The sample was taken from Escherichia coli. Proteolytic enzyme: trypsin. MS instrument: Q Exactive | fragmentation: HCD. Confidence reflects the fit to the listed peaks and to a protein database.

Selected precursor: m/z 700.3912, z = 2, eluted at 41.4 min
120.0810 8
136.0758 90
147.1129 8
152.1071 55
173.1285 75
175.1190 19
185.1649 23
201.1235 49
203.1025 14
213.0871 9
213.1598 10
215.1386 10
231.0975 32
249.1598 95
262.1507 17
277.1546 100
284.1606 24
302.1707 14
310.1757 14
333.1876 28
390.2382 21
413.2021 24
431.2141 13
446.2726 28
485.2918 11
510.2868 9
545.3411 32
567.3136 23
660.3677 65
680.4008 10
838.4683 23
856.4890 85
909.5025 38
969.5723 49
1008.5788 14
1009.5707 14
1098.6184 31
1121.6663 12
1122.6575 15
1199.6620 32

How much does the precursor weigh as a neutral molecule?
The calculation (m/z − 1.00728) × 2 returns 1398.768 Da.

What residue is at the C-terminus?
That is arginine (R).

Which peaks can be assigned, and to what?
173.13 (a2) | 175.12 (y1) | 185.16 (internal VL-CO) | 201.12 (b2) | 203.10 (internal TE-CO) | 213.09 (internal TE-H2O) | 213.16 (internal VL) | 215.14 (internal LT) | 231.10 (internal TE) | 262.15 (y2) | 284.16 (b3-H2O) | 302.17 (b3) | 333.19 (y3) | 413.20 (b4-H2O) | 431.21 (b4) | 446.27 (y4) | 485.29 (y8^2+) | 545.34 (y5) | 660.37 (y6) | 856.49 (y7) | 969.57 (y8) | 1098.62 (y9) | 1199.66 (y10)

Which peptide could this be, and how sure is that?
SLTEIK[Crotonyl]DVLASR, 99%